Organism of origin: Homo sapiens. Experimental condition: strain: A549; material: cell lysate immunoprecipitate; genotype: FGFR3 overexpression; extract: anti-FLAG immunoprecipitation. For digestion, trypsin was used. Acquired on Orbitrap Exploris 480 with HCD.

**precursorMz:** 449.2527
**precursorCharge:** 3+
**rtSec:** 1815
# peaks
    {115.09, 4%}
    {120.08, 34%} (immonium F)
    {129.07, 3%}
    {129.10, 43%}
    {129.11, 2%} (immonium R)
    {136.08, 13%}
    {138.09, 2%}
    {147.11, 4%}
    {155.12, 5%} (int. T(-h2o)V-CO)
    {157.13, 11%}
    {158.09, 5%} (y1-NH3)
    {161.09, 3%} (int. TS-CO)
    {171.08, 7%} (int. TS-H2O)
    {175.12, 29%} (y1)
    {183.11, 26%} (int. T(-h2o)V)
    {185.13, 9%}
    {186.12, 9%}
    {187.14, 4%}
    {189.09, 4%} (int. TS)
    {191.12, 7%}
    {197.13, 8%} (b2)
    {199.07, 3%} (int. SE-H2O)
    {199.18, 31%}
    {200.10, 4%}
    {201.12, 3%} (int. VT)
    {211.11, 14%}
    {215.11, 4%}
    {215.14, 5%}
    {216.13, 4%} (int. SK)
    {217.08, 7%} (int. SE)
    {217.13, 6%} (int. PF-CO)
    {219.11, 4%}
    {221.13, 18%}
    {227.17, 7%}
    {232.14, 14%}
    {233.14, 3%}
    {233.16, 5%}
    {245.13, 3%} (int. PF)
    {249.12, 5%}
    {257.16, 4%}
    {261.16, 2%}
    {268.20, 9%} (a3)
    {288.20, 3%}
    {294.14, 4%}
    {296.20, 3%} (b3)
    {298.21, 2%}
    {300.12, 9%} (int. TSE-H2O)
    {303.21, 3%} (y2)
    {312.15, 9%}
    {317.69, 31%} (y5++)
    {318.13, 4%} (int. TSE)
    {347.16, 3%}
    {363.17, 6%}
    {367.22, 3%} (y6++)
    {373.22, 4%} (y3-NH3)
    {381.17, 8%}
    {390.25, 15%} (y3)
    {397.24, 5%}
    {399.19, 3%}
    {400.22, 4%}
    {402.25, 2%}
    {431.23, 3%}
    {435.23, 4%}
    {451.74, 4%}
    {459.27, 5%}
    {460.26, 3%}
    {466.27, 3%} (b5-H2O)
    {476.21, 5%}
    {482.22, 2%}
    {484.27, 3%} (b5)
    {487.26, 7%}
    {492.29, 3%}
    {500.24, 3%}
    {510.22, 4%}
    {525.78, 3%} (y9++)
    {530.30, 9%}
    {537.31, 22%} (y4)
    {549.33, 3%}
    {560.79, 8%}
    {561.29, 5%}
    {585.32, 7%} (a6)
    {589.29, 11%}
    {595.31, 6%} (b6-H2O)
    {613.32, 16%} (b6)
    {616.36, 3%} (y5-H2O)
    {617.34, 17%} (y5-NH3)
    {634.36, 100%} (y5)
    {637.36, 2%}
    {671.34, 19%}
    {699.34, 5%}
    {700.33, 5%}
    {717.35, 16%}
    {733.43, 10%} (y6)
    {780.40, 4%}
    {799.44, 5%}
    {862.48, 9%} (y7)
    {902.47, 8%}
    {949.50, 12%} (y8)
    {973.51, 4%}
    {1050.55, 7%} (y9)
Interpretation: IT(-h2o)VTSEVPFSKR - more likely than not or ITVT(-h2o)SEVPFSKR - less likely
The fragments leave the site open.
Measured neutral mass: 1344.736 Da